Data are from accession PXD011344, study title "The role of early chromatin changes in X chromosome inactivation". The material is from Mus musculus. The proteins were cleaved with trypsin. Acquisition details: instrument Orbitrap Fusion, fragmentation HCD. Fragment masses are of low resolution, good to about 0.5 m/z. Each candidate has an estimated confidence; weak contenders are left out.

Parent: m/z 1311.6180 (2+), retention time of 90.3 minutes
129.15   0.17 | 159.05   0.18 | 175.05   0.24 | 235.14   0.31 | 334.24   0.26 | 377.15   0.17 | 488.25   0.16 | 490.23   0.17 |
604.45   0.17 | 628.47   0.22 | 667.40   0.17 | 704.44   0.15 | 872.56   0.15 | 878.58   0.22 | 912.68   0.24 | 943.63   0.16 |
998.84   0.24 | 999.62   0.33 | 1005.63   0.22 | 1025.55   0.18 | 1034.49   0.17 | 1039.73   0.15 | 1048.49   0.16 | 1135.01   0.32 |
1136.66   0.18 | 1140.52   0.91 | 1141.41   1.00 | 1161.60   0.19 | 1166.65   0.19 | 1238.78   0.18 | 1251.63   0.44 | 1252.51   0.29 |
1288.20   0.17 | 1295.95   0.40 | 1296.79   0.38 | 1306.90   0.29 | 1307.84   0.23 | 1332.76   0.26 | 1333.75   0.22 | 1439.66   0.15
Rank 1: YAVWFGGSMLASTPEFYQVCHTK, probability 90%
Error: +5.0 ppm | Bond coverage: 10 of 22 | Source protein: Actin-related protein 3 (Actr3, Q99JY9) | Position in protein: 375-397 | Observed mass: 2621.221 Da | Stretches of unproven order: Y1-A2, W4-F5, G6-M9, L10-A11, S12-T13, P14-E15, Y17-V19, C20-T22
Annotated peaks:
  129.15 y1-H2O
  159.05 imm. W
  235.14 b2
  334.24 b3
  488.25 y4
  667.40 b5
  878.58 y7
  912.68 y16-H2O^2
  999.62 b9
  1025.55 y8
  1238.78 b22^2
  1251.63 y10
  1252.51 y10 M+1
  1439.66 y12